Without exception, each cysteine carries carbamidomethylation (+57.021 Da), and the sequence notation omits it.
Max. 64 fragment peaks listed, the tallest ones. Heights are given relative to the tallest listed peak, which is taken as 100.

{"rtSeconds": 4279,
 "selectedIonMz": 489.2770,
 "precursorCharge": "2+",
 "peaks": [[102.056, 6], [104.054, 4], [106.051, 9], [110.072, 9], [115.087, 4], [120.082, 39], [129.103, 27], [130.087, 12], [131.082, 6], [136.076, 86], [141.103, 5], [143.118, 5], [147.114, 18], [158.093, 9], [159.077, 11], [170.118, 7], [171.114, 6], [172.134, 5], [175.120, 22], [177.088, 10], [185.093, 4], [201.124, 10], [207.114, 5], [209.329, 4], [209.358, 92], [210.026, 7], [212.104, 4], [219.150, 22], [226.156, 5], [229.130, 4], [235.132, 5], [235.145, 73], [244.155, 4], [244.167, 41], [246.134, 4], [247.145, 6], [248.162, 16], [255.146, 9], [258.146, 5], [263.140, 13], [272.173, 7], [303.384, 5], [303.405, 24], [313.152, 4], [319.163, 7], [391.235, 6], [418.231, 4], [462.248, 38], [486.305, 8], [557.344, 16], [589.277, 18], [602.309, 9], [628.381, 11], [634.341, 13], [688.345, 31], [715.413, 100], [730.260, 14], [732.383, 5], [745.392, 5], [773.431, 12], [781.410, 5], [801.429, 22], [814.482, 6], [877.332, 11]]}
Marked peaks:
  136.076 Imm-Y
  158.093 y1-NH3
  175.120 y1
  235.145 a2
  255.146 y2-NH3
  258.146 int VSA
  263.140 b2
  272.173 y2
  486.305 y4
  557.344 y5
  628.381 y6
  715.413 y7
  814.482 y8
Matches:
- YVSAATLPR, high, 99%
PTMs: none | Monoisotopic mass: 976.5342 Da | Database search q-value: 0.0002 | From protein: GM14286p (Pdp, Q9W3Q1) | Species: Drosophila melanogaster | Precursor neutral mass: 976.539 Da | Order not fixed by the main ion series: T6-L7

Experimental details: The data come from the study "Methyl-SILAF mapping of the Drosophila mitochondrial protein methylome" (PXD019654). This one is from Drosophila melanogaster. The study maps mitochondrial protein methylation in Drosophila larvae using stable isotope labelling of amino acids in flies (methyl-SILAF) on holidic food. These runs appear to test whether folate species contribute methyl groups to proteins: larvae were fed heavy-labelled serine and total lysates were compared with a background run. Protease used: trypsin. Fragmented by HCD.